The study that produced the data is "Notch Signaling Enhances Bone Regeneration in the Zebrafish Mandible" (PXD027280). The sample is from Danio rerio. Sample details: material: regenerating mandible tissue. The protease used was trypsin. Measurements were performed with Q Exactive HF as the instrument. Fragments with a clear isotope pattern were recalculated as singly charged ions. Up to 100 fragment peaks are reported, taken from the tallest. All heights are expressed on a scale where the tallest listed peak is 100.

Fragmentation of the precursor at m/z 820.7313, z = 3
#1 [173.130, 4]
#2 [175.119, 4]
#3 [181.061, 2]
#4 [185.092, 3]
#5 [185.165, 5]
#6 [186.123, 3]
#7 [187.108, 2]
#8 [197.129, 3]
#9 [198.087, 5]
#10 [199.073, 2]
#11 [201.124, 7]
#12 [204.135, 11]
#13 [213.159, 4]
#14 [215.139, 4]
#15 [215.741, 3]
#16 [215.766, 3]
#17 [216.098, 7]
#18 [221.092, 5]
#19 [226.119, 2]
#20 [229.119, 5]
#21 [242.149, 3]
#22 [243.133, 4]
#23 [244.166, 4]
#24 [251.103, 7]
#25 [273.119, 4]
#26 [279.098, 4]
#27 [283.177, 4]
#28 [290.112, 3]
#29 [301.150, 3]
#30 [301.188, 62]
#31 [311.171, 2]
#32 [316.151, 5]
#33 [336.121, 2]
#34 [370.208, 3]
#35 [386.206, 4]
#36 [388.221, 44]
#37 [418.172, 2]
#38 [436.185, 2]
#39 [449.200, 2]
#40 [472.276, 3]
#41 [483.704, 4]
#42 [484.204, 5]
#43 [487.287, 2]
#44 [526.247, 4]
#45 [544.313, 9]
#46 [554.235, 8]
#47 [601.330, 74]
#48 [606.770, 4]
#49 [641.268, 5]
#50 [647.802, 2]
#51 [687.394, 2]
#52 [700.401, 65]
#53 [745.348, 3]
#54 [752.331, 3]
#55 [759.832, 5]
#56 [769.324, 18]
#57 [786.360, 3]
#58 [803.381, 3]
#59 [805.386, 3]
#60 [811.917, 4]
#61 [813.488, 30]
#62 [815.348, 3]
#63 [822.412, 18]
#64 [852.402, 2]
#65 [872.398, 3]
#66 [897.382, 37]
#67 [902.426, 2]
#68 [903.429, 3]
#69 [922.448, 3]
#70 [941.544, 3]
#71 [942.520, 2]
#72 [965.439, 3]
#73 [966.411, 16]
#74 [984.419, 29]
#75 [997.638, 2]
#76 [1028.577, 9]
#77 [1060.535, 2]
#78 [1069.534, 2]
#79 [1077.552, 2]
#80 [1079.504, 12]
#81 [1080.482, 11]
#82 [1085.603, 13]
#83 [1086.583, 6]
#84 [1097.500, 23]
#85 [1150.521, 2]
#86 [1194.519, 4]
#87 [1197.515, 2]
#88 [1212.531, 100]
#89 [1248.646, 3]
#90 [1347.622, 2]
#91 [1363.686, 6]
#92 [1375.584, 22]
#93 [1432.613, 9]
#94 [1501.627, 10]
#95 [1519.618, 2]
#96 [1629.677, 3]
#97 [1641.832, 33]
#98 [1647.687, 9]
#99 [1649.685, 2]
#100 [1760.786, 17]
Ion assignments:
mz,ion
204.135,y2
301.188,y3
388.221,y4
487.287,y5
544.313,y6
601.330,y7
700.401,y8
813.488,y9
941.544,y10
1028.577,y11
1085.603,y12
1248.646,y13
1363.686,y14
554.235,b5
641.268,b6
769.324,b7
897.382,b8
449.200,b8^2
984.419,b9
1097.500,b10
1212.531,b11
606.770,b11^2
1375.584,b12
1432.613,b13
1647.687,b15
1760.786,b16
186.123,y2-H2O
187.108,y2-NH3
283.177,y3-H2O
370.208,y4-H2O
966.411,b9-H2O
483.704,b9-H2O^2
484.204,b9-NH3^2
1079.504,b10-H2O
1194.519,b11-H2O
1501.627,b14-H2O
1629.677,b15-H2O
815.348,b15-H2O^2
872.398,b16-NH3^2
173.130,SL-CO internal
185.092,SP internal
185.165,LV-CO internal
198.087,SQ-H2O internal
201.124,SL internal
213.159,LV internal
216.098,SQ internal
221.092,YG internal
229.119,LD internal
242.149,QL internal
251.103,DY-CO internal
273.119,GSQ internal
279.098,DY internal
301.150,GGVS internal
316.151,SLD internal
336.121,DYG internal
386.206,GSQL internal
436.185,YGSQ internal
Call: [Gln->pyro-Glu]-QGTFHSQQSLDYGSQLVGGVSPGK, 99%
Modifications: cyclisation to pyroglutamate on the N-terminus
Molecular formula: C107H162N30O37
Theoretical neutral mass: 2459.1717 Da
Bond coverage: 18 of 23
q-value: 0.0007
Species: Danio rerio